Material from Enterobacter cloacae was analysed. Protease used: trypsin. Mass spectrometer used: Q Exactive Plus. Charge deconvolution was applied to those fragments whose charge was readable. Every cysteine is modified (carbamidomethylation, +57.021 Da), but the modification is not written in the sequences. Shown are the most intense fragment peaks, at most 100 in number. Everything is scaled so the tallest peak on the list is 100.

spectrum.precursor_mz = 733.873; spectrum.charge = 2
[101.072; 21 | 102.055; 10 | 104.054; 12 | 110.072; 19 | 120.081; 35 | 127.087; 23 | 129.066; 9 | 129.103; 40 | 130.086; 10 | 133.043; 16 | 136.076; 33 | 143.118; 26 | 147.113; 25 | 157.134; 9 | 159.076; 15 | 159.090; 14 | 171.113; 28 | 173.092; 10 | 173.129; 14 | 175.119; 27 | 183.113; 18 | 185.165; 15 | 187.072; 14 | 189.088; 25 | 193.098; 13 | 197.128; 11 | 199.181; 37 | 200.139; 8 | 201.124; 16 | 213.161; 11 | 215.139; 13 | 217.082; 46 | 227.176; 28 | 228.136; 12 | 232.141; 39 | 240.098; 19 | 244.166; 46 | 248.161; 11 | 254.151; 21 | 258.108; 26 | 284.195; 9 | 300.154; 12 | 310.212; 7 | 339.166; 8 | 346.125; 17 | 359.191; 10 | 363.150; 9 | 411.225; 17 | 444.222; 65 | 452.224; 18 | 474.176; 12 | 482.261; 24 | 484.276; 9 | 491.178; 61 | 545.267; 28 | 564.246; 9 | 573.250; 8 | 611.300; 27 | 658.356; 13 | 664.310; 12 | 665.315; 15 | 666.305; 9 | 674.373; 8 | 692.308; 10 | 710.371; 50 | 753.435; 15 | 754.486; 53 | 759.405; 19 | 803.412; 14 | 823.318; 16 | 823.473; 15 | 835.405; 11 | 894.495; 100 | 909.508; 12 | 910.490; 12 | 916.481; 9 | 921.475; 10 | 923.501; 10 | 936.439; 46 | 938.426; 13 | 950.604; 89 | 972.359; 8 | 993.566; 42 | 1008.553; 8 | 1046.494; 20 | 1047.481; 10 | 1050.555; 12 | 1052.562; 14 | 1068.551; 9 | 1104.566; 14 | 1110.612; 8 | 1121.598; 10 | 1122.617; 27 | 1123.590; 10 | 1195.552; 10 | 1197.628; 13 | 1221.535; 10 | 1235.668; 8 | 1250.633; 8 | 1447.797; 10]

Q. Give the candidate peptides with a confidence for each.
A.
- SEEQVALVEAYTK, firm, 99%

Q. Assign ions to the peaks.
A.
| m/z | ion |
|---|---|
| 147.113 | y1 |
| 248.161 | y2 |
| 411.225 | y3 |
| 482.261 | y4 |
| 611.300 | y5 |
| 710.371 | y6 |
| 894.495 | y8 |
| 993.566 | y9 |
| 217.082 | b2 |
| 346.125 | b3 |
| 573.250 | b5 |
| 129.103 | y1-18 |
| 130.086 | y1-17 |
| 189.088 | a2 |
| 300.154 | internal VEA |
| 101.072 | Q immonium |
| 102.055 | E immonium |
| 136.076 | Y immonium |

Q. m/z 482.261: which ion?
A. m/z 482.261 is labelled y4, which refers to the last 4 residues (AYTK), charge 1+.